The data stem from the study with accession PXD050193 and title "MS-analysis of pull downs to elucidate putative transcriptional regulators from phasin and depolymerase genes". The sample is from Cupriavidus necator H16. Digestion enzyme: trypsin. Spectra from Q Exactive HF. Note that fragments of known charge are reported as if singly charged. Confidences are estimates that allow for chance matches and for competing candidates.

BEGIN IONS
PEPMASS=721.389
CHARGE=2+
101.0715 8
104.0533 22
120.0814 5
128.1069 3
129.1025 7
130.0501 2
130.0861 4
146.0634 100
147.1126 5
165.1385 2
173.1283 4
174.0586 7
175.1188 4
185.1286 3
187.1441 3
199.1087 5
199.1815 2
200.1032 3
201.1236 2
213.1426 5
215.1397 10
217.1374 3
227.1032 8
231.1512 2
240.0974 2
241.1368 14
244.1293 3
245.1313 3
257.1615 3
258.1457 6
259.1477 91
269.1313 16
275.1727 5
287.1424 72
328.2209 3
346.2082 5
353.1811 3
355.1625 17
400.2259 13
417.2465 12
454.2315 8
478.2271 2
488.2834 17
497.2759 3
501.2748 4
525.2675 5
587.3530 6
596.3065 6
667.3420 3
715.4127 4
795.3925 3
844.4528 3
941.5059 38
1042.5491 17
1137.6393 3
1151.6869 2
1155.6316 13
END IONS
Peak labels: 146.06 is a1, 259.15 is a2, 287.14 is b2, 941.51 is y9, 104.05 is imm(M), 1042.55 is y10, 355.16 is internal PEQ, 488.28 is y5, 269.13 is b2-H2O, 400.23 is b3, 1155.63 is y11, 417.25 is y4, 215.14 is internal LT, 101.07 is imm(Q), 454.23 is internal PEQV, 227.10 is internal PE, 174.06 is b1, 129.10 is y1-H2O, 258.15 is y2-NH3, 587.35 is y6, 596.31 is internal PEQVAA, 147.11 is y1, 525.27 is internal PEQVA, 346.21 is y3, 275.17 is y2, 199.11 is internal TP, 501.27 is b4, 715.41 is y7, 130.09 is y1-NH3, 257.16 is y2-H2O, 1137.64 is y11-H2O, 187.14 is internal LT-CO, 844.45 is y8, 328.22 is internal ILT, 200.10 is internal AQ
Peptide call: [+42.0106]-MILTPEQVAAAQK (near certain, 99%)
Mods: acetylation on the N-terminus; Elemental formula: C63H108N16O20S; Theoretical neutral mass: 1440.7647 Da; Share of listed intensity explained: 87%; Bond coverage: 12 of 12; Source protein: Phasin (phaP1, Q0KBV4); Protein positions: 1-13; Protein's organism: Cupriavidus necator; Order not shown by the fragments: none